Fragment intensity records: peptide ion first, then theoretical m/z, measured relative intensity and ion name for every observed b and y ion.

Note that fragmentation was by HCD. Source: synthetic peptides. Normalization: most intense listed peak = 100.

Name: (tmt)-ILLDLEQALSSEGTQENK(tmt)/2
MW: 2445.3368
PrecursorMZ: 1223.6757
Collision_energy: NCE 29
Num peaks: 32
343.254 39 b1
376.276 21 y1
456.338 37 b2
490.319 28 y2
569.422 36 b3
619.361 17 y3
684.449 100 b4
747.420 14 y4
797.533 32 b5
848.468 7 y5
905.489 48 y6
926.576 54 b6
1034.532 21 y7
1054.635 48 b7
1121.564 39 y8
1125.672 57 b8
1208.596 80 y9
1238.756 53 b9
1321.680 47 y10
1325.788 24 b10
1392.717 41 y11
1412.820 5 b11
1520.775 31 y12
1541.862 17 b12
1598.884 3 b13
1649.818 20 y13
1699.932 5 b14
1762.902 39 y14
1827.990 4 b15
1877.929 17 y15
1957.033 7 b16
1991.013 9 y16

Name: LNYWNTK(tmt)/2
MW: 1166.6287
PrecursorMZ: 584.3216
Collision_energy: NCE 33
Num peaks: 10
228.134 75 b2
376.276 30 y1
389.226 2 y4++
391.198 23 b3
470.758 2 y5++
477.323 37 y2
577.277 4 b4
591.366 100 y3
777.446 38 y4
940.509 12 y5

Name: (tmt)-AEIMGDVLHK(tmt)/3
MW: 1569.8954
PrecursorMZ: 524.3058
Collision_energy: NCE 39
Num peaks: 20
257.171 95 y2++
301.207 5 b1
313.713 15 y3++
363.247 5 y4++
376.276 80 y1
420.761 1 y5++
430.250 23 b2
449.271 2 y6++
513.335 92 y2
543.334 45 b3
626.419 21 y3
674.374 11 b4
725.487 3 y4
731.396 8 b5
840.514 1 y5
846.423 100 b6
897.536 3 y6
945.491 24 b7
1028.576 1 y7
1058.575 9 b8

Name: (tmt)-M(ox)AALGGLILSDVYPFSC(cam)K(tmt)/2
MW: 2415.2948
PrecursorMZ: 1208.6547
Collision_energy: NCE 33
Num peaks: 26
376.276 21 y1
377.206 15 b1
448.243 11 b2
519.280 24 b3
536.306 18 y2
623.338 24 y3
632.364 22 b4
689.385 9 b5
746.407 8 b6
770.407 4 y4
859.491 17 b7
867.460 100 y5
972.575 15 b8
1030.523 28 y6
1085.659 8 b9
1129.591 20 y7
1244.618 9 y8
1287.718 7 b11
1331.650 16 y9
1386.786 4 b12
1444.734 11 y10
1549.850 4 b13
1557.818 5 y11
1670.902 2 y12
1727.924 2 y13
1784.945 4 y14